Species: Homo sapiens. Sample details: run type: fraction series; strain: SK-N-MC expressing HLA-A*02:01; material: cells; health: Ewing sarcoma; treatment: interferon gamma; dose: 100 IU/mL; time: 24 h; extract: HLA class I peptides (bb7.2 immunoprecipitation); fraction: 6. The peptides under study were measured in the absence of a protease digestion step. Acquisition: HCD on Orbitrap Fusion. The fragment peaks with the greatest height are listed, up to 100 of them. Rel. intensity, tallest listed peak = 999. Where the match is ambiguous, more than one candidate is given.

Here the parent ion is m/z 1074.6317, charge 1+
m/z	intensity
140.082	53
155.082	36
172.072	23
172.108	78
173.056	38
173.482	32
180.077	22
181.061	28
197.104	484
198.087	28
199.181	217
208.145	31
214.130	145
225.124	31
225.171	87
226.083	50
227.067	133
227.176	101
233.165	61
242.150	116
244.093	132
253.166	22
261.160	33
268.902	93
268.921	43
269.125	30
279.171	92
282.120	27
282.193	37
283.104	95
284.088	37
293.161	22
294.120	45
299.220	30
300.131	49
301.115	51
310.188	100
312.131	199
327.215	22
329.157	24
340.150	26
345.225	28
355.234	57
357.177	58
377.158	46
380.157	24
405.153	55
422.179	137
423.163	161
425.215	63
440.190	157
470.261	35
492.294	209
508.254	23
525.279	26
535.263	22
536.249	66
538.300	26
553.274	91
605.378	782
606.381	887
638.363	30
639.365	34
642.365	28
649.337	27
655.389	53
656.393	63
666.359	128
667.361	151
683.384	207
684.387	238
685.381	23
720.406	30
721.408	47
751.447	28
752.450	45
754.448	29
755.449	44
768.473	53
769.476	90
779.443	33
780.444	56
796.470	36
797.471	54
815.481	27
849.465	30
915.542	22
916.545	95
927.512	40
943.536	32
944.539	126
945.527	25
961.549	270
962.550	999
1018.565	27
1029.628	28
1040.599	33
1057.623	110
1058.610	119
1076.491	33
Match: ILQDGRIFI (prob. 99%)
Mods: none
Formula: C50H83N13O13
Theoretical neutral mass: 1073.6233 Da
Error: +1.0 ppm
Explained intensity: 25%
Cleavages seen: 7 of 8
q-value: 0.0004
Interpreted peaks:
- 199.18: a2
- 227.18: b2
- 261.16: y2-H2O
- 279.17: y2
- 301.12: internal QDG
- 327.22: internal GRI
- 329.16: internal DGR
- 355.23: b3
- 357.18: internal LQD
- 470.26: b4
- 605.38: y5
- 655.39: a6
- 666.36: b6-NH3
- 683.38: b6
- 720.41: y6
- 768.47: a7
- 779.44: b7-NH3
- 796.47: b7
- 915.54: a8
- 943.54: b8
- 961.55: y8